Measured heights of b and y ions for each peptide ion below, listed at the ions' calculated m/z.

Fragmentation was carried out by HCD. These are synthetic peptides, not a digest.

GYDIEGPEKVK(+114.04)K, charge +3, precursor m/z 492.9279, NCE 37
```
147.113=360 <y1>
221.092=570 <b2>
336.119=360 <b3>
389.251=890 <y2>
421.758=620 <y6^2>
450.269=1000 <y7^2>
488.319=620 <y3>
514.790=460 <y8^2>
571.332=230 <y9^2>
616.414=540 <y4>
628.846=400 <y10^2>
745.457=290 <y5>
842.509=590 <y6>
899.531=910 <y7>
1028.573=480 <y8>
```

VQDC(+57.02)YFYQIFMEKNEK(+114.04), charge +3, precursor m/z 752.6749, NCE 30
```
228.134=380 <b2>
261.156=440 <y1>
343.161=120 <b3>
390.198=80 <y2>
503.192=50 <b4>
504.241=200 <y3>
520.247=80 <y7^2>
632.336=360 <y4>
666.255=160 <b5>
761.379=420 <y5>
813.324=420 <b6>
892.419=690 <y6>
976.387=140 <b7>
1039.488=1000 <y7>
1104.446=220 <b8>
1152.572=360 <y8>
1280.630=100 <y9>
1443.694=80 <y10>
```

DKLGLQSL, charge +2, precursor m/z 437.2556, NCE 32
```
132.102=950 <y1>
219.134=1000 <y2>
244.129=280 <b2>
264.163=20 <b5^2>
328.192=40 <b6^2>
347.193=50 <y3>
357.213=250 <b3>
371.708=20 <b7^2>
414.235=320 <b4>
527.319=390 <b5>
655.377=220 <b6>
742.409=100 <b7>
758.477=20 <y7>
```

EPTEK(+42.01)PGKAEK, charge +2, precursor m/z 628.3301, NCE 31
```
147.113=90 <y1>
227.103=20 <b2>
276.155=50 <y2>
328.150=10 <b3>
347.193=100 <y3>
400.237=40 <y7^2>
464.759=30 <y8^2>
475.287=30 <y4>
515.282=100 <y9^2>
532.309=60 <y5>
563.809=160 <y10^2>
627.298=30 <b5>
629.362=1000 <y6>
799.467=190 <y7>
928.510=60 <y8>
980.505=10 <b9>
1029.557=100 <y9>
1109.547=30 <b10>
```

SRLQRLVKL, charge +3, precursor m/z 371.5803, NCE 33
```
132.102=402 <y1>
244.140=134 <b2>
260.197=82 <y2>
321.196=1000 <b5^2>
357.224=93 <b3>
377.738=464 <b6^2>
378.758=21 <y6^2>
427.272=485 <b7^2>
435.300=21 <y7^2>
485.283=62 <b4>
491.319=855 <b8^2>
756.509=62 <y6>
```

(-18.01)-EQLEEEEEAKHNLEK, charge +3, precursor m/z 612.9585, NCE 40
```
147.113=340 <y1>
240.098=1000 <b2>
276.155=260 <y2>
320.674=20 <y5^2>
353.182=190 <b3>
384.722=20 <y6^2>
389.239=120 <y3>
420.240=70 <y7^2>
484.762=60 <y8^2>
503.282=280 <y4>
549.283=50 <y9^2>
613.804=80 <y10^2>
640.341=460 <y5>
678.326=120 <y11^2>
742.847=100 <y12^2>
768.436=180 <y6>
839.473=200 <y7>
968.516=130 <y8>
1097.559=80 <y9>
1226.601=60 <y10>
```

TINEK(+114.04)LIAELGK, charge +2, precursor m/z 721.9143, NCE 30
```
147.113=280 <y1>
204.134=480 <y2>
215.139=400 <b2>
317.218=360 <y3>
329.182=210 <b3>
446.261=380 <y4>
458.225=70 <b4>
517.298=680 <y5>
557.827=170 <y9^2>
614.848=1000 <y10^2>
630.382=570 <y6>
671.390=140 <y11^2>
700.362=90 <b5>
743.466=620 <y7>
813.446=160 <b6>
926.531=100 <b7>
985.604=470 <y8>
997.568=120 <b8>
1114.647=340 <y9>
1126.610=100 <b9>
1228.690=780 <y10>
1239.694=60 <b10>
```

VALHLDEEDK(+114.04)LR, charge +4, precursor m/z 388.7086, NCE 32
```
171.113=130 <b2>
175.119=540 <y1>
265.674=20 <y3^2>
288.203=1000 <y2>
323.188=100 <y4^2>
421.256=40 <b4>
454.230=30 <b8^2>
459.905=30 <b11^3>
530.341=180 <y3>
534.340=10 <b5>
634.815=40 <y9^2>
645.368=200 <y4>
649.367=30 <b6>
774.410=50 <y5>
778.409=20 <b7>
903.453=20 <y6>
907.452=10 <b8>
1018.480=60 <y7>
1131.564=20 <y8>
```

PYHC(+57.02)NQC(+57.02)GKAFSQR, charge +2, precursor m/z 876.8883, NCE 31
```
175.119=95 <y1>
390.210=95 <y3>
398.182=190 <b3>
537.278=119 <y4>
558.213=48 <b4>
608.315=143 <y5>
672.256=48 <b5>
678.301=95 <y11^2>
746.830=1000 <y12^2>
793.432=95 <y7>
800.314=48 <b6>
828.362=310 <y13^2>
953.462=190 <y8>
960.345=48 <b7>
1081.521=95 <y9>
1145.462=48 <b9>
1195.564=214 <y10>
1216.499=48 <b10>
1355.594=405 <y11>
1492.653=48 <y12>
```

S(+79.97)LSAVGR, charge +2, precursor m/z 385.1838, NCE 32
```
175.119=270 <y1>
232.140=500 <y2>
281.090=50 <b2>
331.209=990 <y3>
402.246=580 <y4>
489.278=1000 <y5>
602.362=60 <y6>
```

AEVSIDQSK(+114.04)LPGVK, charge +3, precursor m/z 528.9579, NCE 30
```
147.113=220 <y1>
201.087=1000 <b2>
246.181=30 <y2>
300.155=80 <b3>
303.203=50 <y3>
387.187=120 <b4>
400.255=980 <y4>
421.758=30 <y7^2>
485.788=30 <y8^2>
513.340=230 <y5>
543.301=280 <y9^2>
599.843=220 <y10^2>
643.359=420 <y11^2>
692.893=350 <y12^2>
755.477=130 <y6>
757.415=30 <y13^2>
842.509=320 <y7>
970.568=130 <y8>
1085.595=350 <y9>
1198.679=20 <y10>
```